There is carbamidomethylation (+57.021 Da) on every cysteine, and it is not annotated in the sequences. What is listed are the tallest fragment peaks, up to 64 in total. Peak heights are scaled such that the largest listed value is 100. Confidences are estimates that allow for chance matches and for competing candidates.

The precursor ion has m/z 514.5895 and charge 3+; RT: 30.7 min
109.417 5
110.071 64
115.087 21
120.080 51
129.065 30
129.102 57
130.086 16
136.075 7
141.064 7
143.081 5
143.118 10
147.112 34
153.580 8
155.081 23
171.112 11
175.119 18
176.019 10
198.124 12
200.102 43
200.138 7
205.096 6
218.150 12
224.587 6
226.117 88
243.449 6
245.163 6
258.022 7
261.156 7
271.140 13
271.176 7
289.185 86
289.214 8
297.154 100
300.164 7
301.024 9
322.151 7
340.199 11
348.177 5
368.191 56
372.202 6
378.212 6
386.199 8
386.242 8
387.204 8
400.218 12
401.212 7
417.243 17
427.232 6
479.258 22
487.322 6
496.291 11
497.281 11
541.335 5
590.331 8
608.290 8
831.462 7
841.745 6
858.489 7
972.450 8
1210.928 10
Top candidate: AGAAGAAVSTHWAEGGK selected as M+1 (confidence 0.70) or other (confidence 0.30)
Neutral mass: 1540.747 Da (M+1 peak)
Peak annotations: 147.11 -> y1 +K | 261.16 -> y3 +GG | 972.45 -> y9 | 129.07 -> b2 +AG | 200.10 -> b3 +A | 271.14 -> b4 +A | 129.10 -> y1-H2O | 130.09 -> y1-NH3 | 110.07 -> imm. H

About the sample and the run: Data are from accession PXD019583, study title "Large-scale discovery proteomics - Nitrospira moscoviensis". This one is from Nitrospira moscoviensis. Proteolysis was carried out with trypsin. The experiment used Q Exactive as its mass spectrometer.